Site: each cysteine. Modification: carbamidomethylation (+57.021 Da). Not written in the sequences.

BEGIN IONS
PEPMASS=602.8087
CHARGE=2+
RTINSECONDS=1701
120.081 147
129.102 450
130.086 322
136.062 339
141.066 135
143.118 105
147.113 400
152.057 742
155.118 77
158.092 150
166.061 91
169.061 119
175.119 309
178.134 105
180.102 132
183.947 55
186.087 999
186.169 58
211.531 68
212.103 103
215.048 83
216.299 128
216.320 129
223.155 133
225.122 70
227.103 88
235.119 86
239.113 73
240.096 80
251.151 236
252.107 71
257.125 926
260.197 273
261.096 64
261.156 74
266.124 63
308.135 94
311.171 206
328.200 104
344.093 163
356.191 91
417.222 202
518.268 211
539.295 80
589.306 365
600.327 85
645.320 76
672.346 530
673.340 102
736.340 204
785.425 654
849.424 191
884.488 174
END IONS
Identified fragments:
- y1+ +R, 175.12
- y5+, 417.22
- y6+ +T, 518.27
- y7+ +A, 589.31
- y8+ +M(+15.99), 736.34
- y9+ +I, 849.42
- b2+ +AN, 186.09
- b3+ +A, 257.13
- b4+ +V, 356.19
- y8-CH4SO+, 672.35
- y9-CH4SO+, 785.43
- y10-CH4SO+, 884.49
- b2-NH3+, 169.06
- b3-H2O+, 239.11
- b3-NH3+, 240.10
- a2+, 158.09
- a4+, 328.20
Rank 1: ANAVIM(+15.99)ATGGAGR - 99%
Mass error: -0.1 ppm; Source protein: Fumarate reductase flavoprotein subunit (frdA, B4EWY7)

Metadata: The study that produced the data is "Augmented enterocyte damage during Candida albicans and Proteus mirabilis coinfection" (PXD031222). Species listed for the study: Candida albicans and Proteus mirabilis HI4320. Sample details: strain: HI4320; medium: KBM cell culture medium; treatment: none (unconditioned medium); time: 5 h. The protease here was trypsin. MS instrument: Q Exactive HF.